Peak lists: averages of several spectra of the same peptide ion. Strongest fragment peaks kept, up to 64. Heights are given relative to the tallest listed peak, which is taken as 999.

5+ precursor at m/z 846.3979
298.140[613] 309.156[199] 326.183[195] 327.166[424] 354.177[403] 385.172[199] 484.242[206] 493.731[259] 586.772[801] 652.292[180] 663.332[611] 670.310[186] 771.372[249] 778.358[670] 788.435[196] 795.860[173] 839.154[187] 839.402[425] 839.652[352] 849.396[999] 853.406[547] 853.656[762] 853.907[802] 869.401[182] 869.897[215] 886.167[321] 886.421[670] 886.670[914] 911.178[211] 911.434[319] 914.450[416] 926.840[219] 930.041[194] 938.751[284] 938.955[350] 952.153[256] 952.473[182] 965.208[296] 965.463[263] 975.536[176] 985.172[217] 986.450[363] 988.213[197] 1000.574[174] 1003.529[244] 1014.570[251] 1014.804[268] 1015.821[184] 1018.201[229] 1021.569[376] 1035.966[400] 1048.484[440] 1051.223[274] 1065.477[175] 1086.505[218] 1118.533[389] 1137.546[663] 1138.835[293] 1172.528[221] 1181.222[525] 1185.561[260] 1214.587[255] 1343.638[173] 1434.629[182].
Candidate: ANSVDTVMGPLTWDEKGDLKGFEFGVFDWHAN[Deamidated]GTATDAK
Confidence: 0.90
Molecular formula: C189H275N47O62S
Theoretical neutral mass: 4226.9531 Da
Bond coverage: 15 of 38
Protein match: Leu/Ile/Val-binding protein (livJ, P0AD96)
Fragment annotation: [(354.177, "b(4)-H2O"), (493.731, "y(10)(2+)"), (586.772, "y(11)(2+)"), (663.332, "y(7)"), (670.310, "b(7)-NH3"), (771.372, "y(21)(3+)"), (778.358, "y(8)"), (795.860, "y(15)(2+)"), (849.396, "y(9)"), (869.401, "y(16)(2+)"), (869.897, "y(16)(2+) 13C"), (986.450, "y(10)"), (1014.804, "y(27)(3+)"), (1035.966, "y(19)(2+)"), (1048.484, "y(28)(3+)"), (1118.533, "y(30)(3+)"), (1137.546, "y(31)(3+)"), (1172.528, "y(11)"), (1181.222, "y(32)(3+)"), (1434.629, "y(13)")]

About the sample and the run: Organism(s): Escherichia coli. The data were collected using HCD fragmentation.